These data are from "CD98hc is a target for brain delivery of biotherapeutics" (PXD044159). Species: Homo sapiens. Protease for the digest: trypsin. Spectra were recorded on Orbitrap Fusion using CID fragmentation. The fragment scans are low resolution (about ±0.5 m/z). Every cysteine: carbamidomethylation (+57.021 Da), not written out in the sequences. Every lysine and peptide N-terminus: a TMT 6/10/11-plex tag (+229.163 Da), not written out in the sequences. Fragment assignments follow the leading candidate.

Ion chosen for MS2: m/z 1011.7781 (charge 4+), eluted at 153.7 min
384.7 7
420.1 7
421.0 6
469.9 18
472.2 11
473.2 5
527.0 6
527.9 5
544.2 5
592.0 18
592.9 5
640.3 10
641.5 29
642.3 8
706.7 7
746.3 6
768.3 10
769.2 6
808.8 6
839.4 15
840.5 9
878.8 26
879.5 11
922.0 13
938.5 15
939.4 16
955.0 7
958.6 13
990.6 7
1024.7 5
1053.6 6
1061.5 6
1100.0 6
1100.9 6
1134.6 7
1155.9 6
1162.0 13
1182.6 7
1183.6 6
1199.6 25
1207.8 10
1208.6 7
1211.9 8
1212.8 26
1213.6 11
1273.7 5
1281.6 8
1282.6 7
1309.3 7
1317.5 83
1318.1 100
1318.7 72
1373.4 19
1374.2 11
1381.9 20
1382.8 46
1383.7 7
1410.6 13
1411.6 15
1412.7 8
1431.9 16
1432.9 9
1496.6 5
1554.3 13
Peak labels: 1317.5 -> y22^2; 1382.8 -> a11; 641.5 -> b10^2; 878.8 -> y22^3 or y15^2; 1381.9 -> y23^2; 592.0 -> b9^2; 469.9 -> b7^2; 839.4 -> b6; 938.5 -> b7; 1410.6 -> b11; 472.2 -> b2; 640.3 -> b4; 768.3 -> b5; 840.5 -> b6+i; 1211.9 -> y20^2; 1281.6 -> b10; 1182.6 -> b9; 1282.6 -> b10+i; 1183.6 -> b9+i; 769.2 -> b5+i; 1053.6 -> b8; 746.3 -> y6; 544.2 -> y4
Ranked matches:
1. IEPAQAVDEVEPLPEDYYTRPVNLTEVTTLQQR picked at isotope +1 [unlikely]